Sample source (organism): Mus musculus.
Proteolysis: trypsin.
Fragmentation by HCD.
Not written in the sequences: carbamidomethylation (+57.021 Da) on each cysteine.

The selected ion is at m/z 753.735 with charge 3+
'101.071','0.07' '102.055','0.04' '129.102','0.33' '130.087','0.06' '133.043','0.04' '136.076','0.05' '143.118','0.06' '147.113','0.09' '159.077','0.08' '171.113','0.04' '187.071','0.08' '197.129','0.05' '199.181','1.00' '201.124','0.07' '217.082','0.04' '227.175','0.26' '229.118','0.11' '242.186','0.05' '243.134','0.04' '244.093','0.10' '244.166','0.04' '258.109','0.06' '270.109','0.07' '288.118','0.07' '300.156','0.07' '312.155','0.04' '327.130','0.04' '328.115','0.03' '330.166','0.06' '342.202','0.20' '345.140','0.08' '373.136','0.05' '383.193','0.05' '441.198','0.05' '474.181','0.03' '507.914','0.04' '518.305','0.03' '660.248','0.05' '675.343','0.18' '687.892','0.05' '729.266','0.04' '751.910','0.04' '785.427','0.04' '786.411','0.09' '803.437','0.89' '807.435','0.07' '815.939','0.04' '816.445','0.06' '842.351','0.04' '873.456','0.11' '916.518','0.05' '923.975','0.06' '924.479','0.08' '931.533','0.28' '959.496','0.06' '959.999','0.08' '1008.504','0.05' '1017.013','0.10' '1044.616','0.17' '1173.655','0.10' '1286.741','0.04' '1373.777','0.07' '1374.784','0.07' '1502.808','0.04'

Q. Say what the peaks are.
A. y1 +K (147.113) | y5 (518.305) | y8 +PTS (803.437) | y9 +K (931.533) | y10 +L (1044.616) | y11 +E (1173.655) | y12 +L (1286.741) | y13 +S (1373.777) | y14 +E (1502.808) | y14^2 (751.910) | y15^2 +Q (815.939) | y16^2 +D (873.456) | y17^2 +T (923.975) | y18^2 +A (959.496) | y19^2 +D (1017.013) | b2 +IL (227.175) | b3 +D (342.202) | y1-H2O (129.102) | y1-NH3 (130.087) | y8-H2O (785.427) | y8-NH3 (786.411) | y15-NH3^2 (807.435) | y19-NH3^2 (1008.504) | a2 (199.181) | int. DA-CO (159.077) | int. DA (187.071) | int. SL (201.124) | int. TD (217.082) | int. LD (229.118) | int. LK (242.186) | int. LE (243.134) | int. DQ (244.093) | int. QE (258.109) | int. DAT-H2O (270.109) | int. DAT (288.118) | int. LDA (300.156) | int. ESL-H2O (312.155) | int. TDQ-H2O (327.130) | int. ESL (330.166) | int. TDQ (345.140) | int. DQE (373.136) | int. TDQE (474.181) | Imm-Q (101.071) | Imm-E (102.055) | y15^2 M+1 (816.445) | y17^2 M+1 (924.479) | y18^2 M+1 (959.999) | y13 M+1 (1374.784)

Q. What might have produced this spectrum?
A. ILDATDQESLELKPTSRAGSK
Confidence: 99%

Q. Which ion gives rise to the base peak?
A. m/z 199.181 is assigned as a2, that is, the first 2 residues (IL), charge 1+, minus CO.